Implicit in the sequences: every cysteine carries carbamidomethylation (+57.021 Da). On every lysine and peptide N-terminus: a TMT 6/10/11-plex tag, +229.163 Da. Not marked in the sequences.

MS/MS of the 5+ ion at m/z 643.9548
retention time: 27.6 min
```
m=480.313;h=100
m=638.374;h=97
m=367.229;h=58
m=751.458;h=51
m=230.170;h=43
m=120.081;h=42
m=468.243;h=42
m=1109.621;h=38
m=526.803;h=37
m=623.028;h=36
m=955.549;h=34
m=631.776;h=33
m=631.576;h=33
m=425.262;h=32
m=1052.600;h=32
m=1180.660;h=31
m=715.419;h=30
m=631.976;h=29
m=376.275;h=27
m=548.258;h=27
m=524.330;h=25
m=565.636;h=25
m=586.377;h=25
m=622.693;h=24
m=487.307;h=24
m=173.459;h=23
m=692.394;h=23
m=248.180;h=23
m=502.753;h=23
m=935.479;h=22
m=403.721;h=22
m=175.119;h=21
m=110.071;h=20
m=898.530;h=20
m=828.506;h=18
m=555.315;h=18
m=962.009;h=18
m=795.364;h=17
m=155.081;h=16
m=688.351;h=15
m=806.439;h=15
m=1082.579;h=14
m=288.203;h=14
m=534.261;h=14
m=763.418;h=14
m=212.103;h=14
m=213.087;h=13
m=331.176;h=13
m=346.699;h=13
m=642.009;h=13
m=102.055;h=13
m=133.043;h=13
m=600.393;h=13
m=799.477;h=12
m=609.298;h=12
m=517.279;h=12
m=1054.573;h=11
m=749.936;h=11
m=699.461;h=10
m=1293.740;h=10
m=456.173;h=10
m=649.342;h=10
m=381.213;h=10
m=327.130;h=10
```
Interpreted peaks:
480.313  b2
638.374  y5
367.229  b1
751.458  y6
230.170  intact tag
120.081  imm. F
468.243  b6++
1109.621  y10
526.803  y9++
955.549  y8
425.262  y3
1052.600  y9
1180.660  y11
715.419  internal-EKVE
548.258  b7++
524.330  y4
565.636  b10+++
586.377  internal-EKV
487.307  internal-EK
692.394  b4
935.479  b6
403.721  b5++
175.119  y1
110.071  imm. H
898.530  y7
555.315  y10++
962.009  b12++
155.081  internal-GP
806.439  b5
1082.579  b15++
288.203  y2
212.103  internal-GPG
213.087  internal-PD
346.699  b4++
102.055  imm. E
133.043  imm. C(cam)
600.393  internal-IEK
699.461  internal-IEKV
1293.740  y12
456.173  internal-PDNE
327.130  internal-PDN
Likeliest peptide: HLPDNECIEKVEIAGPGFINVHLR (99%)
Modified residues: only the fixed ones; Monoisotopic mass: 3214.7327 Da; Bonds covered: 19 of 23; Protein match: Arginine--tRNA ligase, cytoplasmic (RARS1, P54136); Organism: Homo sapiens; Stretches of unproven order: P3-D4, I8-K10, V11-E12

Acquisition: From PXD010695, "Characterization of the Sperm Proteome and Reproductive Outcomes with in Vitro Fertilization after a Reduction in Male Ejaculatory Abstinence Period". The origin of the sample is Homo sapiens. The sample: material: sperm from semen; clinical group: normal. Digest: trypsin. Setup: Orbitrap Fusion, HCD.